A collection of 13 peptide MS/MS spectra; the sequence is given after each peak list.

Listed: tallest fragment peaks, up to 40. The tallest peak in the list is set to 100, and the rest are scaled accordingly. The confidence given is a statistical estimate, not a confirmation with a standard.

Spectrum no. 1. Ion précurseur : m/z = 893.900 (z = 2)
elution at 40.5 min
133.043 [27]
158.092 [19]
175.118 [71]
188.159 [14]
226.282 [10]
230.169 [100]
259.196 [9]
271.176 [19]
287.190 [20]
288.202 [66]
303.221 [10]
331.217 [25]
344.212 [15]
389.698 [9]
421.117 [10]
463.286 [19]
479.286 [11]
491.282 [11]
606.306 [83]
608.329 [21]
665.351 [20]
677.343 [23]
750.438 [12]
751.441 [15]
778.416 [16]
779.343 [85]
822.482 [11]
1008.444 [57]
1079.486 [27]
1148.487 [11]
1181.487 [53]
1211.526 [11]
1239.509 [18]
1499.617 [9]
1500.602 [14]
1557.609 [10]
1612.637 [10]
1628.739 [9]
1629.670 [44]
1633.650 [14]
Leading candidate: (tmt)-GGFDATDDAC(cam)MELR - very strong, 99%
Ions assigned:
133.043 [27] (immonium C(cam))
158.092 [19] (y1-17)
175.118 [71] (y1)
188.159 [14] (none)
226.282 [10] (none)
230.169 [100] (cleaved tag)
259.196 [9] (a1)
271.176 [19] (y2-17)
287.190 [20] (b1)
288.202 [66] (y2)
303.221 [10] (none)
331.217 [25] (none)
344.212 [15] (b2)
389.698 [9] (none)
421.117 [10] (C(cam)ME internal)
463.286 [19] (a3)
479.286 [11] (none)
491.282 [11] (b3)
606.306 [83] (b4)
608.329 [21] (none)
665.351 [20] (none)
677.343 [23] (b5)
750.438 [12] (none)
751.441 [15] (none)
778.416 [16] (none)
779.343 [85] (none)
822.482 [11] (none)
1008.444 [57] (b8)
1079.486 [27] (b9)
1148.487 [11] (none)
1181.487 [53] (y10)
1211.526 [11] (none)
1239.509 [18] (b10)
1499.617 [9] (none)
1500.602 [14] (y13)
1557.609 [10] (none)
1612.637 [10] (none)
1628.739 [9] (none)
1629.670 [44] (none)
1633.650 [14] (none)

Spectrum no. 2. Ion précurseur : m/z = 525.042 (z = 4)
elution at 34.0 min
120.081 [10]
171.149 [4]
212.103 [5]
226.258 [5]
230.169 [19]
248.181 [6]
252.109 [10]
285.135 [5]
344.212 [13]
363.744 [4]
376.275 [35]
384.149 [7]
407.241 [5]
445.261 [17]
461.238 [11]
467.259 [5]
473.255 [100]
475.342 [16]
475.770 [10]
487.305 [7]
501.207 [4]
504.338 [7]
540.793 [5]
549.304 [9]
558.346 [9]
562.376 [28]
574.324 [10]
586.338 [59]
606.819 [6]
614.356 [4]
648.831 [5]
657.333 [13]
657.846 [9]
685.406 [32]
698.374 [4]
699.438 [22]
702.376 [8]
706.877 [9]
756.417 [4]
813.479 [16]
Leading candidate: (tmt)-NEIVVTDFHNHSVK(tmt) - very strong, 99%
Ions assigned:
120.081 [10] (immonium F)
171.149 [4] (none)
212.103 [5] (none)
226.258 [5] (none)
230.169 [19] (cleaved tag)
248.181 [6] (none)
252.109 [10] (HN internal)
285.135 [5] (FH internal)
344.212 [13] (b1)
363.744 [4] (none)
376.275 [35] (y1)
384.149 [7] (none)
407.241 [5] (y5^2+)
445.261 [17] (a2)
461.238 [11] (none)
467.259 [5] (y6-17^2+)
473.255 [100] (b2)
475.342 [16] (y2)
475.770 [10] (y6^2+)
487.305 [7] (none)
501.207 [4] (TDFH internal)
504.338 [7] (none)
540.793 [5] (y7-17^2+)
549.304 [9] (y7^2+)
558.346 [9] (a3)
562.376 [28] (y3)
574.324 [10] (none)
586.338 [59] (b3)
606.819 [6] (y8^2+)
614.356 [4] (none)
648.831 [5] (y9-17^2+)
657.333 [13] (none)
657.846 [9] (none)
685.406 [32] (b4)
698.374 [4] (none)
699.438 [22] (y4)
702.376 [8] (none)
706.877 [9] (y10^2+)
756.417 [4] (y11^2+)
813.479 [16] (y5)

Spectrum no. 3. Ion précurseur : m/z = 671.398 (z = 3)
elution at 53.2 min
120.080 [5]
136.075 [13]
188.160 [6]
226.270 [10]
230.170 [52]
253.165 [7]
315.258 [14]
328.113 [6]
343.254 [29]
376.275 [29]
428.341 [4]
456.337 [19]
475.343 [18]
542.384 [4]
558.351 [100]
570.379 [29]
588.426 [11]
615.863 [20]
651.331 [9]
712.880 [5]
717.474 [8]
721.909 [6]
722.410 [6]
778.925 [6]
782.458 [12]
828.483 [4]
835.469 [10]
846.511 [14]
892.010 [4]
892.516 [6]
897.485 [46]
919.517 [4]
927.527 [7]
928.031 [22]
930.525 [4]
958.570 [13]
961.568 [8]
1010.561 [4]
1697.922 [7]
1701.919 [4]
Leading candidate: (tmt)-LLNPDDLREEIVK(tmt) - very strong, 99%
Ions assigned:
120.080 [5] (none)
136.075 [13] (none)
188.160 [6] (none)
226.270 [10] (none)
230.170 [52] (cleaved tag)
253.165 [7] (none)
315.258 [14] (a1)
328.113 [6] (PDD internal)
343.254 [29] (b1)
376.275 [29] (y1)
428.341 [4] (a2)
456.337 [19] (b2)
475.343 [18] (y2)
542.384 [4] (a3)
558.351 [100] (y7^2+)
570.379 [29] (b3)
588.426 [11] (y3)
615.863 [20] (y8^2+)
651.331 [9] (none)
712.880 [5] (b10^2+)
717.474 [8] (y4)
721.909 [6] (y10^2+)
722.410 [6] (y10^2+ M+1)
778.925 [6] (y11^2+)
782.458 [12] (b5)
828.483 [4] (none)
835.469 [10] (y12^2+)
846.511 [14] (y5)
892.010 [4] (none)
892.516 [6] (none)
897.485 [46] (b6)
919.517 [4] (none)
927.527 [7] (none)
928.031 [22] (none)
930.525 [4] (none)
958.570 [13] (none)
961.568 [8] (none)
1010.561 [4] (b7)
1697.922 [7] (none)
1701.919 [4] (none)

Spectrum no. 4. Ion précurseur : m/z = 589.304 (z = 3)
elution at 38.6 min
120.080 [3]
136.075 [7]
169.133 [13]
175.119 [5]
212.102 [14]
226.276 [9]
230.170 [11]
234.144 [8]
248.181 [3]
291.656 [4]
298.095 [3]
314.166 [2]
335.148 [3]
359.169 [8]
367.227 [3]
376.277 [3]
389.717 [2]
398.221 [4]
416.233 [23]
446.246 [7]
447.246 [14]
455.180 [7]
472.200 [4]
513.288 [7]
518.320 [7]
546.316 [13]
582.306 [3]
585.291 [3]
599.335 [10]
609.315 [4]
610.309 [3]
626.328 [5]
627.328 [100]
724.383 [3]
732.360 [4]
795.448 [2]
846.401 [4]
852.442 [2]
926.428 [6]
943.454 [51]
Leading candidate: (tmt)-GEPNPVPNFIHC(cam)R - very strong, 99%
Ions assigned:
120.080 [3] (immonium F)
136.075 [7] (none)
169.133 [13] (none)
175.119 [5] (y1)
212.102 [14] (PN internal)
226.276 [9] (none)
230.170 [11] (cleaved tag)
234.144 [8] (none)
248.181 [3] (none)
291.656 [4] (none)
298.095 [3] (HC(cam) internal)
314.166 [2] (none)
335.148 [3] (y2)
359.169 [8] (PNF internal)
367.227 [3] (none)
376.277 [3] (none)
389.717 [2] (none)
398.221 [4] (b2-18)
416.233 [23] (b2)
446.246 [7] (none)
447.246 [14] (none)
455.180 [7] (y3-17)
472.200 [4] (none)
513.288 [7] (b3)
518.320 [7] (none)
546.316 [13] (none)
582.306 [3] (none)
585.291 [3] (y4)
599.335 [10] (a4)
609.315 [4] (b4-18)
610.309 [3] (none)
626.328 [5] (none)
627.328 [100] (b4)
724.383 [3] (b5)
732.360 [4] (y5)
795.448 [2] (none)
846.401 [4] (y6)
852.442 [2] (none)
926.428 [6] (y7-17)
943.454 [51] (y7)

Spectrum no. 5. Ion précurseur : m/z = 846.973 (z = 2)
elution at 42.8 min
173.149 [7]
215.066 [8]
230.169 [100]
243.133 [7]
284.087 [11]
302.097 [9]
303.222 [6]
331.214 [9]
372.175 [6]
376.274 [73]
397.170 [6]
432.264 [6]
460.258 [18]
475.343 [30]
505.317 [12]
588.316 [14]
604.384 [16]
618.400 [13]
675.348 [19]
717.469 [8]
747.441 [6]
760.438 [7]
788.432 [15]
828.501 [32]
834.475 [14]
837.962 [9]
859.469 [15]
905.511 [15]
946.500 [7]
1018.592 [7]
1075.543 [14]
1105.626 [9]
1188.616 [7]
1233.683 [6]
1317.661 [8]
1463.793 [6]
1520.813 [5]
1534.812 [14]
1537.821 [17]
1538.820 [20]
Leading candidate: (tmt)-TEQSLASELEK(tmt) - very strong, 99%
Ions assigned:
173.149 [7] (none)
215.066 [8] (none)
230.169 [100] (cleaved tag)
243.133 [7] (EL internal)
284.087 [11] (none)
302.097 [9] (none)
303.222 [6] (a1)
331.214 [9] (b1)
372.175 [6] (ELE internal)
376.274 [73] (y1)
397.170 [6] (none)
432.264 [6] (a2)
460.258 [18] (b2)
475.343 [30] (none)
505.317 [12] (y2)
588.316 [14] (b3)
604.384 [16] (none)
618.400 [13] (y3)
675.348 [19] (b4)
717.469 [8] (none)
747.441 [6] (y4)
760.438 [7] (a5)
788.432 [15] (b5)
828.501 [32] (none)
834.475 [14] (y5)
837.962 [9] (p-18^2+)
859.469 [15] (b6)
905.511 [15] (y6)
946.500 [7] (b7)
1018.592 [7] (y7)
1075.543 [14] (b8)
1105.626 [9] (y8)
1188.616 [7] (b9)
1233.683 [6] (y9)
1317.661 [8] (b10)
1463.793 [6] (none)
1520.813 [5] (none)
1534.812 [14] (none)
1537.821 [17] (none)
1538.820 [20] (none)

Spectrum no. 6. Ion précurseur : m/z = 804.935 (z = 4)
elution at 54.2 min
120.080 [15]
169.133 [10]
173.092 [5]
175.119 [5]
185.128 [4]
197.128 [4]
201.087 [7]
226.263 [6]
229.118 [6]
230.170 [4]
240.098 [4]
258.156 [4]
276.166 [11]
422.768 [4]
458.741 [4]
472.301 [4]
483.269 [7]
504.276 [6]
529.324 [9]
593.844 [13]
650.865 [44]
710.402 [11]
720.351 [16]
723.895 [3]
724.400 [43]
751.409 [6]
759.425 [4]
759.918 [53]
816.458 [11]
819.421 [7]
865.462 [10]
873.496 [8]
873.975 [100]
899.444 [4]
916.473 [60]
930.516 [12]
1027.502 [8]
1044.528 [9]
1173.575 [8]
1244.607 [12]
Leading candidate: (tmt)-QK(tmt)EVNENFAIDLIAEQPVSEVETR - very strong, 99%
Ions assigned:
120.080 [15] (immonium F)
169.133 [10] (PV-28 internal)
173.092 [5] (AE-28 internal)
175.119 [5] (y1)
185.128 [4] (AI internal)
197.128 [4] (PV internal)
201.087 [7] (AE internal)
226.263 [6] (none)
229.118 [6] (EV internal)
230.170 [4] (cleaved tag)
240.098 [4] (none)
258.156 [4] (y2-18)
276.166 [11] (y2)
422.768 [4] (b3^2+)
458.741 [4] (y8^2+)
472.301 [4] (b4^2+)
483.269 [7] (none)
504.276 [6] (y4)
529.324 [9] (b5^2+)
593.844 [13] (b6^2+)
650.865 [44] (b7^2+)
710.402 [11] (none)
720.351 [16] (y6)
723.895 [3] (none)
724.400 [43] (b8^2+)
751.409 [6] (b9-17^2+)
759.425 [4] (none)
759.918 [53] (b9^2+)
816.458 [11] (b10^2+)
819.421 [7] (y7)
865.462 [10] (b11-17^2+)
873.496 [8] (none)
873.975 [100] (b11^2+)
899.444 [4] (y8-17)
916.473 [60] (y8)
930.516 [12] (b12^2+)
1027.502 [8] (y9-17)
1044.528 [9] (y9)
1173.575 [8] (y10)
1244.607 [12] (y11)

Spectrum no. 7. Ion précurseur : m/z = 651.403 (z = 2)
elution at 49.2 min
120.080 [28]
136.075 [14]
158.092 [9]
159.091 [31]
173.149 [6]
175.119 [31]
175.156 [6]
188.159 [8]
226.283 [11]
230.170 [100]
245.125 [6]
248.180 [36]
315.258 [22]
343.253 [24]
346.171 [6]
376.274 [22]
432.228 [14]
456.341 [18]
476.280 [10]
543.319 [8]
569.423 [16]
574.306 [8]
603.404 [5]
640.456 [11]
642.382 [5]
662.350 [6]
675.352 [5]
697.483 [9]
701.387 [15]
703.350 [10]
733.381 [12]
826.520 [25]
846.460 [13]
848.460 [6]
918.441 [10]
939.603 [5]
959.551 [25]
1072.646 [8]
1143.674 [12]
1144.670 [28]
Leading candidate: (tmt)-ILLAGEITSR - very strong, 99%
Ions assigned:
120.080 [28] (none)
136.075 [14] (none)
158.092 [9] (y1-17)
159.091 [31] (none)
173.149 [6] (none)
175.119 [31] (y1)
175.156 [6] (none)
188.159 [8] (none)
226.283 [11] (none)
230.170 [100] (cleaved tag)
245.125 [6] (y2-17)
248.180 [36] (none)
315.258 [22] (a1)
343.253 [24] (b1)
346.171 [6] (y3-17)
376.274 [22] (none)
432.228 [14] (none)
456.341 [18] (b2)
476.280 [10] (y4)
543.319 [8] (none)
569.423 [16] (b3)
574.306 [8] (none)
603.404 [5] (none)
640.456 [11] (b4)
642.382 [5] (none)
662.350 [6] (y6)
675.352 [5] (none)
697.483 [9] (b5)
701.387 [15] (none)
703.350 [10] (none)
733.381 [12] (y7)
826.520 [25] (b6)
846.460 [13] (y8)
848.460 [6] (none)
918.441 [10] (none)
939.603 [5] (b7)
959.551 [25] (y9)
1072.646 [8] (none)
1143.674 [12] (none)
1144.670 [28] (none)

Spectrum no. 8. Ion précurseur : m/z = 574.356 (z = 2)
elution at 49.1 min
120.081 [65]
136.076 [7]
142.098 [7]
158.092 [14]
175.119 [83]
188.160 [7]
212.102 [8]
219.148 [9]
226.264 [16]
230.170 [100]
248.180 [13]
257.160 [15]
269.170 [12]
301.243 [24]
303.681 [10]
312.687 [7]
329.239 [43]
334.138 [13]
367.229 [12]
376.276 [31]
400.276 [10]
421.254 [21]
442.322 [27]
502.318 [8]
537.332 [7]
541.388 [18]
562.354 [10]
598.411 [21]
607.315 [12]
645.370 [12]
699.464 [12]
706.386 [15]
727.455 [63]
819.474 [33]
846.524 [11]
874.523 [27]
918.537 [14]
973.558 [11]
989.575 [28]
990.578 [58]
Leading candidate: (tmt)-VLVGEFVR - very strong, 99%
Ions assigned:
120.081 [65] (immonium F)
136.076 [7] (none)
142.098 [7] (none)
158.092 [14] (y1-17)
175.119 [83] (y1)
188.160 [7] (none)
212.102 [8] (none)
219.148 [9] (none)
226.264 [16] (none)
230.170 [100] (cleaved tag)
248.180 [13] (none)
257.160 [15] (y2-17)
269.170 [12] (none)
301.243 [24] (a1)
303.681 [10] (none)
312.687 [7] (none)
329.239 [43] (b1)
334.138 [13] (GEF internal)
367.229 [12] (none)
376.276 [31] (none)
400.276 [10] (none)
421.254 [21] (y3)
442.322 [27] (b2)
502.318 [8] (none)
537.332 [7] (none)
541.388 [18] (b3)
562.354 [10] (none)
598.411 [21] (b4)
607.315 [12] (y5)
645.370 [12] (none)
699.464 [12] (none)
706.386 [15] (y6)
727.455 [63] (b5)
819.474 [33] (y7)
846.524 [11] (a6)
874.523 [27] (b6)
918.537 [14] (none)
973.558 [11] (none)
989.575 [28] (none)
990.578 [58] (none)

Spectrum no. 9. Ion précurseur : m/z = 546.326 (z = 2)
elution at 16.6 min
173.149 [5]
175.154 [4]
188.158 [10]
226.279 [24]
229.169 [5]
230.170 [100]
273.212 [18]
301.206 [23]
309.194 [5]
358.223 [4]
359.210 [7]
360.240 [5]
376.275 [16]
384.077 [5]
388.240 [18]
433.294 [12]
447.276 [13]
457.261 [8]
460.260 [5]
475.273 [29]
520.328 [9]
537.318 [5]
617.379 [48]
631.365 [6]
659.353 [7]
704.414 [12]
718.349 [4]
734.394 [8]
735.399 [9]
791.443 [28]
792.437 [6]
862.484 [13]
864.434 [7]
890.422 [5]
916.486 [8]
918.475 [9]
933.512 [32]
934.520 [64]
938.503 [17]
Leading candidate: (tmt)-ASSPSGK(tmt) - very strong, 99%
Ions assigned:
173.149 [5] (none)
175.154 [4] (none)
188.158 [10] (none)
226.279 [24] (none)
229.169 [5] (none)
230.170 [100] (cleaved tag)
273.212 [18] (a1)
301.206 [23] (b1)
309.194 [5] (y4^2+)
358.223 [4] (none)
359.210 [7] (none)
360.240 [5] (a2)
376.275 [16] (y1)
384.077 [5] (none)
388.240 [18] (b2)
433.294 [12] (y2)
447.276 [13] (a3)
457.261 [8] (b3-18)
460.260 [5] (none)
475.273 [29] (b3)
520.328 [9] (y3)
537.318 [5] (p-18^2+)
617.379 [48] (y4)
631.365 [6] (none)
659.353 [7] (b5)
704.414 [12] (y5)
718.349 [4] (none)
734.394 [8] (none)
735.399 [9] (none)
791.443 [28] (y6)
792.437 [6] (none)
862.484 [13] (none)
864.434 [7] (none)
890.422 [5] (none)
916.486 [8] (none)
918.475 [9] (none)
933.512 [32] (none)
934.520 [64] (none)
938.503 [17] (none)

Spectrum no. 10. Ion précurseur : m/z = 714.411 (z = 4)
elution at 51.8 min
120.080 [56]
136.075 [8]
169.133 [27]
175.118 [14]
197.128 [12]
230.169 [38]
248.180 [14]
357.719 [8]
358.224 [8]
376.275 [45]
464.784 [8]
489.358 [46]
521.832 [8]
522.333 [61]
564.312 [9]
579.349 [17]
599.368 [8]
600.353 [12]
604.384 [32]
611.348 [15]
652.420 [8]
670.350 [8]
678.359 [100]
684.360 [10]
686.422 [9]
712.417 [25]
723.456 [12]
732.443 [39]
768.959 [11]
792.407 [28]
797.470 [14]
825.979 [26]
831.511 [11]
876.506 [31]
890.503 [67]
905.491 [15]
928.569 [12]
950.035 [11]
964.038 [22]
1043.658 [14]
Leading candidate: (tmt)-QQSIK(tmt)PGPELGGEFPVQDLK(tmt) - very strong, 99%
Ions assigned:
120.080 [56] (immonium F)
136.075 [8] (none)
169.133 [27] (PV-28 internal)
175.118 [14] (none)
197.128 [12] (PV internal)
230.169 [38] (cleaved tag)
248.180 [14] (none)
357.719 [8] (y4-18^2+)
358.224 [8] (b1)
376.275 [45] (y1)
464.784 [8] (y6^2+)
489.358 [46] (y2)
521.832 [8] (none)
522.333 [61] (b5^2+)
564.312 [9] (none)
579.349 [17] (none)
599.368 [8] (b7^2+)
600.353 [12] (none)
604.384 [32] (y3)
611.348 [15] (none)
652.420 [8] (none)
670.350 [8] (none)
678.359 [100] (none)
684.360 [10] (none)
686.422 [9] (none)
712.417 [25] (b9^2+)
723.456 [12] (none)
732.443 [39] (y4)
768.959 [11] (b10^2+)
792.407 [28] (none)
797.470 [14] (b11^2+)
825.979 [26] (b12^2+)
831.511 [11] (y5)
876.506 [31] (none)
890.503 [67] (b13^2+)
905.491 [15] (none)
928.569 [12] (y6)
950.035 [11] (none)
964.038 [22] (b14^2+)
1043.658 [14] (b5)

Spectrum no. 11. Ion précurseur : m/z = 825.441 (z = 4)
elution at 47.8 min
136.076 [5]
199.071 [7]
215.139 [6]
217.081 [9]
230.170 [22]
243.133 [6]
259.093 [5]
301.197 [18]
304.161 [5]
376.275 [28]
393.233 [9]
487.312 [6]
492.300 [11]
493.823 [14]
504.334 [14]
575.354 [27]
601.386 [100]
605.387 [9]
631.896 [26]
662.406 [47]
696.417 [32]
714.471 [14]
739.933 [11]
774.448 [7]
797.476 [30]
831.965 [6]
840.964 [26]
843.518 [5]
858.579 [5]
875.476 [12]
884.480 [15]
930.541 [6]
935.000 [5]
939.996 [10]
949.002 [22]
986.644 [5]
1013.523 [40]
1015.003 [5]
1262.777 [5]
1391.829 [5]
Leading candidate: (tmt)-K(tmt)TAVQYIESSDSEEIETSELPQK(tmt) - very strong, 99%
Ions assigned:
136.076 [5] (immonium Y)
199.071 [7] (ES-18 internal)
215.139 [6] (IE-28 internal)
217.081 [9] (ES internal)
230.170 [22] (cleaved tag)
243.133 [6] (IE internal)
259.093 [5] (EE internal)
301.197 [18] (y3^2+)
304.161 [5] (none)
376.275 [28] (y1)
393.233 [9] (none)
487.312 [6] (y2-17)
492.300 [11] (none)
493.823 [14] (b5^2+)
504.334 [14] (y2)
575.354 [27] (b6^2+)
601.386 [100] (y3)
605.387 [9] (none)
631.896 [26] (b7^2+)
662.406 [47] (none)
696.417 [32] (b8^2+)
714.471 [14] (y4)
739.933 [11] (b9^2+)
774.448 [7] (b10-18^2+)
797.476 [30] (none)
831.965 [6] (b11-18^2+)
840.964 [26] (b11^2+)
843.518 [5] (y5)
858.579 [5] (b4)
875.476 [12] (b12-18^2+)
884.480 [15] (b12^2+)
930.541 [6] (y6)
935.000 [5] (none)
939.996 [10] (b13-18^2+)
949.002 [22] (b13^2+)
986.644 [5] (b5)
1013.523 [40] (b14^2+)
1015.003 [5] (none)
1262.777 [5] (b7)
1391.829 [5] (b8)

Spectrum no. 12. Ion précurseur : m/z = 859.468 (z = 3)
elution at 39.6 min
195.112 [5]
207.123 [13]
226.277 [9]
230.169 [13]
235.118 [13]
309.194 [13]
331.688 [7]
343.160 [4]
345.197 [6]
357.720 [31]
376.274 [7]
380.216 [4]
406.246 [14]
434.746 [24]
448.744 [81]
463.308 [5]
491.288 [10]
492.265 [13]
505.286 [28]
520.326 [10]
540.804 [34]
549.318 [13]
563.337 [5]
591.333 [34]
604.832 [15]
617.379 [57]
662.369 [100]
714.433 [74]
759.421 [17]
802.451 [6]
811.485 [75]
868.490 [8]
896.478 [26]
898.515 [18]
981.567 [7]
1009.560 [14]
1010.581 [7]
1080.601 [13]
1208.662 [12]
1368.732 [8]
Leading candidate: (tmt)-DFVAPHLAQPTGSQSPPPGSK(tmt) - very strong, 99%
Ions assigned:
195.112 [5] (PP internal)
207.123 [13] (PH-28 internal)
226.277 [9] (none)
230.169 [13] (cleaved tag)
235.118 [13] (PH internal)
309.194 [13] (y4^2+)
331.688 [7] (none)
343.160 [4] (PTGS internal)
345.197 [6] (b1)
357.720 [31] (y5^2+)
376.274 [7] (y1)
380.216 [4] (none)
406.246 [14] (y6^2+)
434.746 [24] (none)
448.744 [81] (b6^2+)
463.308 [5] (y2)
491.288 [10] (none)
492.265 [13] (b2)
505.286 [28] (b7^2+)
520.326 [10] (y3)
540.804 [34] (b8^2+)
549.318 [13] (none)
563.337 [5] (a3)
591.333 [34] (b3)
604.832 [15] (b9^2+)
617.379 [57] (y4)
662.369 [100] (b4)
714.433 [74] (y5)
759.421 [17] (b5)
802.451 [6] (none)
811.485 [75] (y6)
868.490 [8] (a6)
896.478 [26] (b6)
898.515 [18] (y7)
981.567 [7] (a7)
1009.560 [14] (b7)
1010.581 [7] (none)
1080.601 [13] (b8)
1208.662 [12] (b9)
1368.732 [8] (y12)

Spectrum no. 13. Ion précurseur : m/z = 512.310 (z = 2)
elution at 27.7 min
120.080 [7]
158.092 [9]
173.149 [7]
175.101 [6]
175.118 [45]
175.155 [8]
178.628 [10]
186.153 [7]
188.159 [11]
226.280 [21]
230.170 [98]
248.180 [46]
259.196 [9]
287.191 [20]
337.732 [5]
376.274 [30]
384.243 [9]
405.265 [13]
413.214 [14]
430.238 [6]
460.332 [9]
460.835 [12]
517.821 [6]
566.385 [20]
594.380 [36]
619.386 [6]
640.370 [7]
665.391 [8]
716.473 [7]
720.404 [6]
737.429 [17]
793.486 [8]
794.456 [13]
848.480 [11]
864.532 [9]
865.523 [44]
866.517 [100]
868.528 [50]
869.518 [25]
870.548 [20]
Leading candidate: (tmt)-GPPLPSAR - strong, 95%
Ions assigned:
120.080 [7] (none)
158.092 [9] (y1-17)
173.149 [7] (none)
175.101 [6] (none)
175.118 [45] (y1)
175.155 [8] (none)
178.628 [10] (none)
186.153 [7] (none)
188.159 [11] (none)
226.280 [21] (none)
230.170 [98] (cleaved tag)
248.180 [46] (none)
259.196 [9] (a1)
287.191 [20] (b1)
337.732 [5] (none)
376.274 [30] (none)
384.243 [9] (b2)
405.265 [13] (none)
413.214 [14] (y4-17)
430.238 [6] (y4)
460.332 [9] (none)
460.835 [12] (none)
517.821 [6] (none)
566.385 [20] (a4)
594.380 [36] (b4)
619.386 [6] (none)
640.370 [7] (y6)
665.391 [8] (none)
716.473 [7] (none)
720.404 [6] (y7-17)
737.429 [17] (y7)
793.486 [8] (none)
794.456 [13] (none)
848.480 [11] (none)
864.532 [9] (none)
865.523 [44] (none)
866.517 [100] (none)
868.528 [50] (none)
869.518 [25] (none)
870.548 [20] (none)

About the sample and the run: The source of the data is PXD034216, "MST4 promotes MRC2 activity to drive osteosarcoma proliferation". Species sampled: Homo sapiens. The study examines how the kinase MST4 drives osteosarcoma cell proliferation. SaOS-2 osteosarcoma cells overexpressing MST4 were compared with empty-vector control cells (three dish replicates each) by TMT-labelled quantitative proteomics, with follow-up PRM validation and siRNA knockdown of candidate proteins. The sample: strain: SaOS-2; material: osteosarcoma cells; tmt mix: MST4 overexpression and empty vector control, three replicates each. Digestion enzyme: trypsin. Fragmentation: HCD; instrument: Orbitrap Fusion.